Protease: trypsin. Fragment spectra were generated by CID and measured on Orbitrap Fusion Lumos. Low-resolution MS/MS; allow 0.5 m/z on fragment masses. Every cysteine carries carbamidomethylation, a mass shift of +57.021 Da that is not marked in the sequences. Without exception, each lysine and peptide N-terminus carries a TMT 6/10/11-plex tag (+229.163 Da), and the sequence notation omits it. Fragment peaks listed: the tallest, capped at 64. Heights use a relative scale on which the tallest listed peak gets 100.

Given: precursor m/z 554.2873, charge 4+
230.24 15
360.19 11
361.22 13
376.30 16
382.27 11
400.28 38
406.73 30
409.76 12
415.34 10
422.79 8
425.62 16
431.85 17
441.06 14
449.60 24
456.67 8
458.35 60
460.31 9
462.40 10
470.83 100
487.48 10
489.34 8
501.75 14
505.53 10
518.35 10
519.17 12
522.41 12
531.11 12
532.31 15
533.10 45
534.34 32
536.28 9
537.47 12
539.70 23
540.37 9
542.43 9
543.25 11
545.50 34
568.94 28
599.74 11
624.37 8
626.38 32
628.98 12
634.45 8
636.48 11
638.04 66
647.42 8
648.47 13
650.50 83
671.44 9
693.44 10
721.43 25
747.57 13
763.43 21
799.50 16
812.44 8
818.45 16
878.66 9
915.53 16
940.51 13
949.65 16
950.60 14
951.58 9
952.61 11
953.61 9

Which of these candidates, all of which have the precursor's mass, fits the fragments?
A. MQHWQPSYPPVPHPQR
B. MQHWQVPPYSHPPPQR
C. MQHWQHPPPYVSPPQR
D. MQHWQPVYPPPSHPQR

D. b and y ions with a match: 15 for A, 15 for B, 15 for C and 23 for D.

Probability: 99%
Labelled peaks: 361.22 b1, 382.27 y3-H2O, 400.28 y3, 406.73 b4++, 409.76 y7++, 458.35 y8++, 470.83 b5++, 489.34 b2, 537.47 y4, 568.94 b7++, 624.37 y5, 626.38 b3, 638.04 y11++, 650.50 b8++, 721.43 y6, 747.57 b10++, 812.44 b4, 818.45 y7, 915.53 y8, 940.51 b5